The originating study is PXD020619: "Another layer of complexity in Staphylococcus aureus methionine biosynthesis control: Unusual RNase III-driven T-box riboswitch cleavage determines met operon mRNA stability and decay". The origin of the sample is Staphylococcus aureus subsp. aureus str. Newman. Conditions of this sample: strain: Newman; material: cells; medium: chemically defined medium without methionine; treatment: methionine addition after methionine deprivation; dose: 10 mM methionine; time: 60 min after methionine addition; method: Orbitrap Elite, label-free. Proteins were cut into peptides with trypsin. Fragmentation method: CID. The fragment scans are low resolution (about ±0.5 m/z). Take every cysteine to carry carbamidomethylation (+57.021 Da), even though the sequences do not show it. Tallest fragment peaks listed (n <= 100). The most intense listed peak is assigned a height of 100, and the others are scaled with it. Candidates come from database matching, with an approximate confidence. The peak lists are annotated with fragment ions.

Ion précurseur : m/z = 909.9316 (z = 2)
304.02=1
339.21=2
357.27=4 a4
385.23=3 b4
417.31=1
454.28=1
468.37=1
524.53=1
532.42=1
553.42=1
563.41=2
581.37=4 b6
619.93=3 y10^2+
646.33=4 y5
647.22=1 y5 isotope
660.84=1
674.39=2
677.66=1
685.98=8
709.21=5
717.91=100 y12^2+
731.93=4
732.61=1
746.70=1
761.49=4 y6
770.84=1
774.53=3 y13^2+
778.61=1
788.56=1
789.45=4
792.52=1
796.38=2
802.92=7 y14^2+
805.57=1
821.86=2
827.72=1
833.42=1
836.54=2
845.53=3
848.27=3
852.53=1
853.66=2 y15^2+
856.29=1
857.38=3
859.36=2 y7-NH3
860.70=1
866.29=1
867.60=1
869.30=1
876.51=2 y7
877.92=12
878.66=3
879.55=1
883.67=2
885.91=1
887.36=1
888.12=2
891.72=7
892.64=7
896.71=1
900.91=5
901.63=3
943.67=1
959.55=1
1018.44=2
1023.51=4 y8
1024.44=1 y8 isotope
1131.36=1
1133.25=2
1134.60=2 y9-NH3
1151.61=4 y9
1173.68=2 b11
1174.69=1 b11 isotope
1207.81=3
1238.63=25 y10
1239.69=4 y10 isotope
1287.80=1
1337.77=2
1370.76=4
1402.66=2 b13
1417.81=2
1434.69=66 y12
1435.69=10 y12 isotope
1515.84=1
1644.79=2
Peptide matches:
  LTGIPVSQM[+15.9949]DDNDIER (confidence 0.99)
PTMs: oxidation on M9
Molecular formula: C74H123N21O30S
Calculated monoisotopic mass: 1817.8465 Da
Error: +1.2 ppm
Bond coverage: 11 of 15
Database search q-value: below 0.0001
From protein: ATP-dependent Clp protease ATP-binding subunit ClpL (clpL, Q99R88)
Position in protein: 395-410
Species: Staphylococcus aureus
Observed mass: 1817.849 Da